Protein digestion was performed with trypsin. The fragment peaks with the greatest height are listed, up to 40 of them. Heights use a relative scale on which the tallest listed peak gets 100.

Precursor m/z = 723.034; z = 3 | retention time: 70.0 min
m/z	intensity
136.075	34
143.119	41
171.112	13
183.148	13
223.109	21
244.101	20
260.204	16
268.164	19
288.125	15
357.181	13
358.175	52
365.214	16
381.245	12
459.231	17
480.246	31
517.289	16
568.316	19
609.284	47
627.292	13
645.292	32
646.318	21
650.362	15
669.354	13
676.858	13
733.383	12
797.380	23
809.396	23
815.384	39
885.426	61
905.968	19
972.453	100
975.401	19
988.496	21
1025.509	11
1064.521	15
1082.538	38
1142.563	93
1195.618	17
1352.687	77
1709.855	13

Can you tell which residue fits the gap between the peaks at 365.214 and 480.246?
Peak-to-peak difference 115.032; matches aspartate (D), residue mass 115.027.

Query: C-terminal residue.
Lysine, symbol K.

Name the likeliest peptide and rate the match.
1) GIGETPIM[+15.9949]PLGISYIEDFAK, very strong

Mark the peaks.
365.214: y3
480.246: y4
609.284: y5
885.426: y7
972.453: y8
1142.563: y10
1352.687: y12
676.858: y12^2
1709.855: y15
905.968: y16^2
171.112: b2
357.181: b4
815.384: b8
1025.509: b10
1082.538: b11
1195.618: b12
650.362: b7-H2O
797.380: b8-H2O
1064.521: b11-H2O
143.119: a2
268.164: int PLG
358.175: int PIM[+15.9949]
381.245: int PLGI
568.316: int PIM[+15.9949]PL
136.075: immonium Y